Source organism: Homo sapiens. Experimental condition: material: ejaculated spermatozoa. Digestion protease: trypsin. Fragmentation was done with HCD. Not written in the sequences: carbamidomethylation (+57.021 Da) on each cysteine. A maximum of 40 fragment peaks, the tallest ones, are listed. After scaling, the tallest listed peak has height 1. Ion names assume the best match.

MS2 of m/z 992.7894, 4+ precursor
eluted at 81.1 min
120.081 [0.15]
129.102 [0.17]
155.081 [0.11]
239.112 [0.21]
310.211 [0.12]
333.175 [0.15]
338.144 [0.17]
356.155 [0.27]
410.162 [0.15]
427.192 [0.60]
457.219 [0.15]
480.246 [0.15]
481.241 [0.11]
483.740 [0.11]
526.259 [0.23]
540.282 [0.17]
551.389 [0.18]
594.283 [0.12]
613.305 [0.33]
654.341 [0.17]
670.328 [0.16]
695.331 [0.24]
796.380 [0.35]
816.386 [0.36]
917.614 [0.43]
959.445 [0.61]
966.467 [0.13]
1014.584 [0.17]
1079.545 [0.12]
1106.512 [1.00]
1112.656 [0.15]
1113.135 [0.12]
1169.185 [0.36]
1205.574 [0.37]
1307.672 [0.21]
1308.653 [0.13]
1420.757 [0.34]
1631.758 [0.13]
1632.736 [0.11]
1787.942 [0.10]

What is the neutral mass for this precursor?
Computed: 3967.128 Da. Method: (m/z − 1.00728) × 4.

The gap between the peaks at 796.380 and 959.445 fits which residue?
Spacing 163.065 -> tyrosine (Y), residue mass 163.063.

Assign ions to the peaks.
333.175: y3 +GEK | 480.246: y4 +F | 594.283: y5 +N | 695.331: y6 +T | 796.380: y7 +T | 959.445: y8 +Y | 1106.512: y9 +F | 1205.574: y10 +V | 1631.758: y15 | 816.386: y15^2 | 239.112: b2 +TH | 457.219: b4 +FA | 613.305: b6 +GV | 670.328: b7 +G | 966.467: b10 +PAQ | 483.740: b10^2 | 1079.545: b11 +L | 540.282: b11^2 | 1307.672: b13 +LD | 654.341: b13^2 | 1420.757: b14 +L | 1014.584: b20^2 | 1112.656: b22^2 +PV | 1169.185: b23^2 +I | 129.102: y1-H2O | 155.081: internal GP | 310.211: internal LPV | 356.155: internal PGSN | 427.192: internal PGSNA | 481.241: internal AVFY | 526.259: internal PGSNAV | 120.081: immonium F

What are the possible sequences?
THFAGVGPAQLLDLPLGVKLPVIPGSNAVFYTTNFGEK
How sure: secure, 99%

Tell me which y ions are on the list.
y3, y4, y5, y6, y7, y8, y9, y10 and y15.

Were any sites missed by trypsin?
Uncut after K19; total 1.

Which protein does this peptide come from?
Fibrous sheath-interacting protein 2 (FSIP2, Q5CZC0), residues 38 to 75.